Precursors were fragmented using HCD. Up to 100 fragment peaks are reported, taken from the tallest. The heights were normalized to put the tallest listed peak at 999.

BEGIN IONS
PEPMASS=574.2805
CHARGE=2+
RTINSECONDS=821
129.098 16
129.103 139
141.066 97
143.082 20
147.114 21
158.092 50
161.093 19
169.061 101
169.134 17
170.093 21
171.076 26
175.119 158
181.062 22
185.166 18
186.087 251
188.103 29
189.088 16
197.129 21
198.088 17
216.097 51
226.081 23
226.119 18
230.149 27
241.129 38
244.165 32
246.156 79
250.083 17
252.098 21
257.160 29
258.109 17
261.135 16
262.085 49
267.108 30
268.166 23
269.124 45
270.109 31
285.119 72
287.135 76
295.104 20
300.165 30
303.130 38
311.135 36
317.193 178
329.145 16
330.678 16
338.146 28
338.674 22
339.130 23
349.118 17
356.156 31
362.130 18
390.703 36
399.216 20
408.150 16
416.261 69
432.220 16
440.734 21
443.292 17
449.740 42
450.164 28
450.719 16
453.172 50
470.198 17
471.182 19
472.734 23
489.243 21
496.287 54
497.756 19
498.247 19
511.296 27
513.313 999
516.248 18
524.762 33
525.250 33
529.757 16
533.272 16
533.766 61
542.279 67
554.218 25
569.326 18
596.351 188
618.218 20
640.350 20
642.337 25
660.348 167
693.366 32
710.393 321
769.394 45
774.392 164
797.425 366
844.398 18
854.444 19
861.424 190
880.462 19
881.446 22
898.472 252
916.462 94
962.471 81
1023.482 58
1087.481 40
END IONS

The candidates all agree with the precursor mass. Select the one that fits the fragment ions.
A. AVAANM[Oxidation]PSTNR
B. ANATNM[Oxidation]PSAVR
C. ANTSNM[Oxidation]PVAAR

Candidate C.

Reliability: almost certain, 99%
Interpreted peaks: [(175.12, "y1"), (246.16, "y2"), (317.19, "y3"), (416.26, "y4"), (513.31, "y5"), (257.16, "y5²⁺"), (660.35, "y6"), (330.68, "y6²⁺"), (774.39, "y7"), (861.42, "y8"), (962.47, "y9"), (186.09, "b2"), (287.14, "b3"), (300.17, "y3-NH3"), (496.29, "y5-NH3"), (596.35, "y6-CH4SO"), (710.39, "y7-CH4SO"), (797.43, "y8-CH4SO"), (844.40, "y8-NH3"), (898.47, "y9-CH4SO"), (472.73, "y9-H2O²⁺"), (529.76, "y10-H2O²⁺"), (169.06, "b2-NH3"), (269.12, "b3-H2O"), (270.11, "b3-NH3"), (356.16, "b4-H2O"), (470.20, "b5-H2O"), (471.18, "b5-NH3"), (618.22, "b6-NH3"), (158.09, "a2"), (542.28, "prec-CH4SO²⁺"), (143.08, "int AA"), (161.09, "int TS-CO"), (169.13, "int PV-CO"), (171.08, "int TS-H2O"), (188.10, "int NT-CO"), (189.09, "int TS"), (197.13, "int PV"), (198.09, "int NT-H2O"), (216.10, "int NT"), (262.09, "int NM[Oxidation]"), (268.17, "int PVA"), (285.12, "int NTS-H2O"), (303.13, "int NTS"), (349.12, "int SNM[Oxidation]"), (450.16, "int TSNM[Oxidation]")]